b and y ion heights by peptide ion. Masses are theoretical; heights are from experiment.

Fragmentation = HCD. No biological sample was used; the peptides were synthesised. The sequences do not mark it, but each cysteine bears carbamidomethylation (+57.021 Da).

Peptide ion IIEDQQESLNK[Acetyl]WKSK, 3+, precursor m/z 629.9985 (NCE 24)
- 227.175/150 (b2)
- 234.145/20 (y2)
- 356.218/10 (b3)
- 362.240/10 (y3)
- 548.319/10 (y4)
- 645.346/10 (y10++)
- 709.375/40 (y11++)
- 766.889/130 (y12++)
- 831.410/1000 (y13++)
- 887.952/210 (y14++)
- 1032.584/20 (y8)
- 1161.626/10 (y9)

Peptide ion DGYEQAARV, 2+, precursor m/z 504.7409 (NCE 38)
- 118.086/20 (y1)
- 173.056/90 (b2)
- 274.187/120 (y2)
- 336.119/100 (b3)
- 345.224/250 (y3)
- 416.262/610 (y4)
- 465.162/20 (b4)
- 544.320/900 (y5)
- 673.363/1000 (y6)
- 836.426/100 (y7)
- 893.448/20 (y8)

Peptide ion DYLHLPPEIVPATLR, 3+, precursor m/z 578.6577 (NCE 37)
- 175.119/110 (y1)
- 279.098/10 (b2)
- 279.174/230 (y5++)
- 370.192/30 (b6++)
- 389.251/90 (y3)
- 418.719/40 (b7++)
- 460.288/160 (y4)
- 529.241/340 (b4)
- 557.341/1000 (y5)
- 642.325/460 (b5)
- 656.409/100 (y6)
- 739.377/60 (b6)
- 769.493/60 (y7)
- 898.536/10 (y8)
- 965.473/150 (b8)
- 1078.557/40 (b9)